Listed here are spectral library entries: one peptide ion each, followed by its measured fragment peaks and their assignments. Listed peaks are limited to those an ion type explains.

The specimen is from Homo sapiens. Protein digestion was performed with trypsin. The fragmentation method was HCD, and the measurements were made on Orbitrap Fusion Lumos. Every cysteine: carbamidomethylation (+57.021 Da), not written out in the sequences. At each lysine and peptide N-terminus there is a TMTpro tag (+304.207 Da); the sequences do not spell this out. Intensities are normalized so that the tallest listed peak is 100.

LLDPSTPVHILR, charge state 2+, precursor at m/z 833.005
{110.071, 3%} [imm. H]
{175.119, 3%} [y1]
{288.202, 2%} [y2]
{305.214, 2%} [cleaved tag]
{390.304, 6%} [a1]
{418.298, 10%} [b1]
{531.383, 5%} [b2]
{632.865, 3%} [b9 2+]
{646.410, 40%} [b3]
{717.434, 2%} [y6-NH3]
{734.465, 4%} [y6]
{931.541, 5%} [b6]
{1001.583, 2%} [y9-H2O]
{1002.571, 4%} [y9-NH3]
{1019.598, 100%} [y9]
{1127.664, 3%} [b8]
{1134.622, 5%} [y10]
{1247.710, 8%} [y11]
{1490.875, 2%} [b11]
Assignment confidence: 99%

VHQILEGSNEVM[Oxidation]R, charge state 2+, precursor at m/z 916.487
{175.119, 3%} [y1]
{305.214, 5%} [cleaved tag]
{357.224, 1%} [y3-CH4SO]
{376.288, 7%} [a1]
{404.283, 18%} [b1]
{513.346, 2%} [a2]
{541.342, 8%} [b2]
{641.406, 1%} [a3]
{669.400, 8%} [b3]
{682.849, 2%} [y12-CH4SO 2+]
{706.378, 3%} [b10 2+]
{714.849, 1%} [y12 2+]
{744.363, 6%} [y7-CH4SO]
{754.488, 1%} [a4]
{755.913, 1%} [b11 2+]
{782.485, 6%} [b4]
{808.362, 3%} [y7]
{873.405, 3%} [y8-CH4SO]
{884.487, 100%} [prec-CH4SO 2+]
{895.569, 4%} [b5]
{907.481, 2%} [prec-H2O 2+]
{937.404, 2%} [y8]
{986.489, 7%} [y9-CH4SO]
{1024.611, 5%} [b6]
{1050.487, 3%} [y9]
{1099.574, 7%} [y10-CH4SO]
{1163.573, 2%} [y10]
{1227.632, 8%} [y11-CH4SO]
{1291.630, 2%} [y11]
{1364.691, 20%} [y12-CH4SO]
{1411.754, 2%} [b10]
{1428.690, 4%} [y12]
Assignment confidence: 99%

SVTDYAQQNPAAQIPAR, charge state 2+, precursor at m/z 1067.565
{175.119, 18%} [y1]
{305.214, 15%} [cleaved tag]
{326.182, 23%} [y3-NH3]
{343.209, 65%} [y3]
{364.251, 6%} [a1]
{368.193, 13%} [int(PAAQ)]
{392.247, 58%} [b1]
{456.293, 19%} [y4]
{463.320, 11%} [a2]
{481.276, 8%} [int(PAAQI)]
{491.316, 33%} [b2]
{584.351, 15%} [y5]
{592.363, 22%} [b3]
{655.389, 13%} [y6]
{707.390, 100%} [b4]
{823.478, 61%} [y8]
{842.459, 11%} [a5]
{870.453, 29%} [b5]
{920.496, 9%} [y9-NH3]
{937.521, 28%} [y9]
{938.524, 29%} [y9 13C]
{941.490, 35%} [b6]
{1059.060, 32%} [prec-NH3 2+]
{1059.554, 63%} [prec-NH3 2+ 13C]
{1065.580, 23%} [y10]
{1069.549, 27%} [b7]
{1193.638, 26%} [y11]
{1194.641, 28%} [y11 13C]
{1197.608, 21%} [b8]
{1264.676, 26%} [y12]
{1265.677, 38%} [y12 13C]
{1311.650, 47%} [b9]
{1427.739, 73%} [y13]
{1479.741, 8%} [b11]
{1480.743, 12%} [b11 13C]
{1542.765, 14%} [y14]
{1643.815, 17%} [y15]
{1742.883, 10%} [y16]
Assignment confidence: 99%